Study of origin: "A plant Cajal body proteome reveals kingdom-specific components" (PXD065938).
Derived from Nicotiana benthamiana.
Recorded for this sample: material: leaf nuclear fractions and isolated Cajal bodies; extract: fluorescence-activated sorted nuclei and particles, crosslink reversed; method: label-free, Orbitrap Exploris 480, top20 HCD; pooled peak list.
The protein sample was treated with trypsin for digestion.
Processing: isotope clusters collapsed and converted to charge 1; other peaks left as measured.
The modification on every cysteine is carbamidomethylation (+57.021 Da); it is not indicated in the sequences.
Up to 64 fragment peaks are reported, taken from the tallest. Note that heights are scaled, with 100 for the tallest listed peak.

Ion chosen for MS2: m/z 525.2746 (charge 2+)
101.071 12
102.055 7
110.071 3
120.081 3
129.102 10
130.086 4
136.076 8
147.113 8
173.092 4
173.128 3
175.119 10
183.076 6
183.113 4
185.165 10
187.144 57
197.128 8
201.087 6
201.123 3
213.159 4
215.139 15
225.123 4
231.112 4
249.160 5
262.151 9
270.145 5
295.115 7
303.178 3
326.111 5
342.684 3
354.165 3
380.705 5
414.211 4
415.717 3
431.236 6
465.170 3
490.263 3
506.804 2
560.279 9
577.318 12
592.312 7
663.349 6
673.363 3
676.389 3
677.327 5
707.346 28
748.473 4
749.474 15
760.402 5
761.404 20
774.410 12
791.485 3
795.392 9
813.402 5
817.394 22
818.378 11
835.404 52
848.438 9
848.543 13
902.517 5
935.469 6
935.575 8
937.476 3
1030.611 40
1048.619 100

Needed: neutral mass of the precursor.
1048.535 Da, i.e. (m/z − 1.00728) × 2.

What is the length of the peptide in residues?
8 amino acid residues.

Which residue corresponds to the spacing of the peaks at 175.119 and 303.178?
The peaks are 128.059 apart, matching glutamine (Q) with residue mass 128.059.

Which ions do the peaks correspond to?
175.119 is y1, 303.178 is y2, 431.236 is y3, 560.279 is y4, 707.346 is y5, 835.404 is y6, 215.139 is b2, 490.263 is b4, 414.211 is y3-NH3, 817.394 is y6-H2O, 818.378 is y6-NH3, 197.128 is b2-H2O, 187.144 is a2, 101.071 is immonium Q, 102.055 is immonium E, 120.081 is immonium F

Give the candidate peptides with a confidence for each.
1) TIQFEQQR	99%

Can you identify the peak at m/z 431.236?
Peak m/z 431.236 -> y3: the last 3 residues (QQR), charge 1+.

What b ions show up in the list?
b2 and b4.

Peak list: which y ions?
y1, y2, y3, y4, y5 and y6.